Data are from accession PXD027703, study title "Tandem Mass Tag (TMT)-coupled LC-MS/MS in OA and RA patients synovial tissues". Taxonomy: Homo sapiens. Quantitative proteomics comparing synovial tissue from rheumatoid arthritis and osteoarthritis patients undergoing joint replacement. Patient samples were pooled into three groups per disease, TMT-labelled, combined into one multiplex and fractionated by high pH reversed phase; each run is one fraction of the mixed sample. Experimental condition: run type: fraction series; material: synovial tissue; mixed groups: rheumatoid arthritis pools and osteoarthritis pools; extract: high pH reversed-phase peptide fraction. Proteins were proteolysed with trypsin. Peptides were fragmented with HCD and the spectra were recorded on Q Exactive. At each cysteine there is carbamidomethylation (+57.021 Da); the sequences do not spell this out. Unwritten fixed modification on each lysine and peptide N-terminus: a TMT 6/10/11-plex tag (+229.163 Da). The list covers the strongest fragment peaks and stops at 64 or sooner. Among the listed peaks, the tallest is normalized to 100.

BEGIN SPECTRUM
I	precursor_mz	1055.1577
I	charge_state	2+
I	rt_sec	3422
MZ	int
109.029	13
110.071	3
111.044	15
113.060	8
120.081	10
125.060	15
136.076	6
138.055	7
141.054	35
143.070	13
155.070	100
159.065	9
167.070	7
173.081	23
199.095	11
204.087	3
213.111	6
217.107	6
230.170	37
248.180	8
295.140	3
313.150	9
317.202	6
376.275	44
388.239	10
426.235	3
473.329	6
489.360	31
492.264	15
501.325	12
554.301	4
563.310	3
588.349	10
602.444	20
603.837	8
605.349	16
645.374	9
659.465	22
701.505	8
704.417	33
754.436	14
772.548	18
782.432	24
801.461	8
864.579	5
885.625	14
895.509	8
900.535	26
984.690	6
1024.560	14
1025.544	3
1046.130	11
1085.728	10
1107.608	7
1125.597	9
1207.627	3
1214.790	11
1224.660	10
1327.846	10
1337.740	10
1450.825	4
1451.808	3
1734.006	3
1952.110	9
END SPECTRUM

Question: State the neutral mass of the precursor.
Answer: First m/z − 1.00728, then × 2: 2108.301 Da.

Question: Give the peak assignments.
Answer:
376.275 y1
489.360 y2
602.444 y3
659.465 y4
772.548 y5
885.625 y6
984.690 y7
1085.728 y8
1214.790 y9
317.202 b1
388.239 b2
501.325 b3
588.349 b4
645.374 b5
782.432 b6
895.509 b7
1024.560 b8
1125.597 b9
563.310 b9 2+
1224.660 b10
1337.740 b11
1450.825 b12
754.436 b13 2+
1734.006 b15
1107.608 b9-H2O
554.301 b9-H2O 2+
603.837 b10-H2O 2+
473.329 a3
1046.130 precursor-H2O 2+
110.071 imm H
230.170 tag ion

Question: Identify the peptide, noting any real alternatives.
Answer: SALSGHLETVILGLLK - 0.99

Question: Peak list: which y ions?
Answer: y1, y2, y3, y4, y5, y6, y7, y8 and y9.

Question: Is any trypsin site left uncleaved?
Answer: Zero missed sites.